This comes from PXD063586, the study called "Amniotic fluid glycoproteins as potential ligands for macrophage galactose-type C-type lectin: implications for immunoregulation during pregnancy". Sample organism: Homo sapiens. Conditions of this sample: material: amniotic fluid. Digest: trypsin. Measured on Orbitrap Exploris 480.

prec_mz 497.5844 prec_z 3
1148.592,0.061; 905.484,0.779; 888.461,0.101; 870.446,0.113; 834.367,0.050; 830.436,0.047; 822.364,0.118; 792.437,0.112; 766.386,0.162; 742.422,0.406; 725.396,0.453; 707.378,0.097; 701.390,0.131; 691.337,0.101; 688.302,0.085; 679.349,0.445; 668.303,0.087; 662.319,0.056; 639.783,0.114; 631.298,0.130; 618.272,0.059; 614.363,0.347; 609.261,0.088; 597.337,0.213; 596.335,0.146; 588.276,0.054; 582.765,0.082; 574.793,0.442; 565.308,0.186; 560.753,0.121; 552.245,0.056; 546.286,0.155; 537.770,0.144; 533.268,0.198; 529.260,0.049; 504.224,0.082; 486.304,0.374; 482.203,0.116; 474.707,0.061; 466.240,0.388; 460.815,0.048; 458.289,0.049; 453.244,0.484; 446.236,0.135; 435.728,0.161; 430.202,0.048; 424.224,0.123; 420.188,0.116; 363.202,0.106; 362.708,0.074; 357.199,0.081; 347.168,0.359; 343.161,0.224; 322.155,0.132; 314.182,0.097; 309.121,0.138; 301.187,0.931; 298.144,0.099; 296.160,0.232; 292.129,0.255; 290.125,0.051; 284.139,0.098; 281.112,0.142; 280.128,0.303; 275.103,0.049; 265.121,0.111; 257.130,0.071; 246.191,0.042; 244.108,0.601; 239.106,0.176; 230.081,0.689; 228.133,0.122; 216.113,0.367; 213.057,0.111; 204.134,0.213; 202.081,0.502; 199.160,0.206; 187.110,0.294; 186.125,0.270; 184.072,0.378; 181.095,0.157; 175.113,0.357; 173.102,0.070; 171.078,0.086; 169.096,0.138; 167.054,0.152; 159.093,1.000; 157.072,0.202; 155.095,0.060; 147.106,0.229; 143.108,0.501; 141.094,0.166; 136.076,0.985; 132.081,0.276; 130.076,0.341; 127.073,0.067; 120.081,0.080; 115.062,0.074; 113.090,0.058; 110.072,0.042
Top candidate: NDLGWYQQK(+57.02)PGK (confidence 65%) or NDLGWYQQKPGK(+57.02) (confidence 20%)
Interpreted peaks for the first candidate:
immonium Y: 136.076
immonium W: 159.093
y2-18: 186.125
y2-17: 187.110
a2: 202.081
y2: 204.134
int. GW-28: 216.113
b2: 230.081
int. GW: 244.108
int. YQ: 292.129
y3: 301.187
int. QK(+57.02): 314.182
b3: 343.161
y6-17(2+): 363.202
int. YQQ: 420.188
y7(2+): 453.244
y4: 486.304
y8-17(2+): 537.770
y8(2+): 546.286
y9(2+): 574.793
y5-17: 597.337
y5: 614.363
y6-17: 725.396
y6: 742.422
y7-17: 888.461
y7: 905.484
y9: 1148.592